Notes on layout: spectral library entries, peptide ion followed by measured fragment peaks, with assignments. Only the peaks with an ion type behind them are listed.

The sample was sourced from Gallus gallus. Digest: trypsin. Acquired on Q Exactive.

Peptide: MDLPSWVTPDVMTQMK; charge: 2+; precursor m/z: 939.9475
m/z 101.071, Int. 29 = imm Q / m/z 147.113, Int. 26 = y1 / m/z 159.092, Int. 49 = imm W / m/z 247.075, Int. 37 = b2 /
m/z 353.161, Int. 28 = int. PSW-H2O / m/z 360.157, Int. 18 = b3 / m/z 371.172, Int. 32 = int. PSW / m/z 507.260, Int. 29 = y4 /
m/z 949.447, Int. 100 = y8 / m/z 1050.500, Int. 95 = y9 / m/z 1149.561, Int. 51 = y10 / m/z 1422.651, Int. 23 = y12 /
m/z 1519.700, Int. 20 = y13
Posterior probability: 99%

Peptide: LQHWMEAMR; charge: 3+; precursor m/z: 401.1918
m/z 102.056, Int. 24 = imm E / m/z 104.053, Int. 100 = imm M / m/z 110.072, Int. 88 = imm H / m/z 159.093, Int. 60 = imm W /
m/z 289.133, Int. 18 = y2-NH3 / m/z 377.198, Int. 36 = y3 / m/z 379.209, Int. 18 = b3 / m/z 506.240, Int. 38 = y4 /
m/z 637.281, Int. 38 = y5 / m/z 823.359, Int. 59 = y6
Posterior probability: 99%

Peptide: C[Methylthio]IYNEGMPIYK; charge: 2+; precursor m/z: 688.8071
m/z 130.085, Int. 10 = y1-NH3 / m/z 136.076, Int. 76 = imm Y / m/z 147.113, Int. 19 = y1 / m/z 211.144, Int. 12 = int. PI /
m/z 235.094, Int. 100 = a2 / m/z 263.088, Int. 18 = b2 / m/z 278.112, Int. 11 = int. YN / m/z 301.115, Int. 7 = int. NEG /
m/z 310.176, Int. 30 = y2 / m/z 520.311, Int. 59 = y4 / m/z 708.374, Int. 19 = y6 / m/z 837.414, Int. 14 = y7 /
m/z 951.461, Int. 18 = y8 / m/z 1114.527, Int. 19 = y9
Posterior probability: 99%